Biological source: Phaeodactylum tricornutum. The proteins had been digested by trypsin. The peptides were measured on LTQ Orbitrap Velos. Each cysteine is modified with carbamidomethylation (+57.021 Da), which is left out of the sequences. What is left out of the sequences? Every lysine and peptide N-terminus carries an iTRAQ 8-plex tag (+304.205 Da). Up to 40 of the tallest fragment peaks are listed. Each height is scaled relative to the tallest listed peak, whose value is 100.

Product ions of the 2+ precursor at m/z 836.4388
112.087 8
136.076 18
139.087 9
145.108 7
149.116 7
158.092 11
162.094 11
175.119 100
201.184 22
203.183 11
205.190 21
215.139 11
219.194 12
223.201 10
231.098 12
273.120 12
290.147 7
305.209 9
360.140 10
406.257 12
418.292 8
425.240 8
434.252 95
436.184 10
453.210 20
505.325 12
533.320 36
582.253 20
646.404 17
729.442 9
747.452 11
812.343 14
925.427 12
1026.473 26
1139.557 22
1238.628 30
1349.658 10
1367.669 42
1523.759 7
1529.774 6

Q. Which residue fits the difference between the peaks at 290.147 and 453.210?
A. gap=163.063; residue=tyrosine (Y); residue mass=163.063

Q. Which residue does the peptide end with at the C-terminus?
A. It is arginine (R).

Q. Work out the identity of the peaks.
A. 175.119 is y1 +R, 290.147 is y2 +D, 453.210 is y3 +Y, 582.253 is y4 +E, 812.343 is y6 +TE, 925.427 is y7 +I, 1026.473 is y8 +T, 1139.557 is y9 +I, 1238.628 is y10 +V, 434.252 is b1 +E, 533.320 is b2 +V, 646.404 is b3 +I, 747.452 is b4 +T, 158.092 is y1-NH3, 273.120 is y2-NH3, 436.184 is y3-NH3, 729.442 is b4-H2O, 406.257 is a1, 505.325 is a2, 215.139 is internal IT, 231.098 is internal TE, 360.140 is internal TEE, 112.087 is R-NH3 immonium, 136.076 is Y immonium

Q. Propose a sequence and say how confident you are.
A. EVITITEEYDR 0.99

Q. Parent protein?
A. Glucose-6-phosphate 1-epimerase (PTTT1_LOCUS5331, A0A8J9X038), residues 256 to 266.

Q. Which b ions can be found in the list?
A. b1, b2, b3 and b4.

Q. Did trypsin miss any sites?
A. Missed sites: 0.

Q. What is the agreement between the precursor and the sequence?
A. The error is -2.4 ppm relative to the theoretical m/z of 836.4408.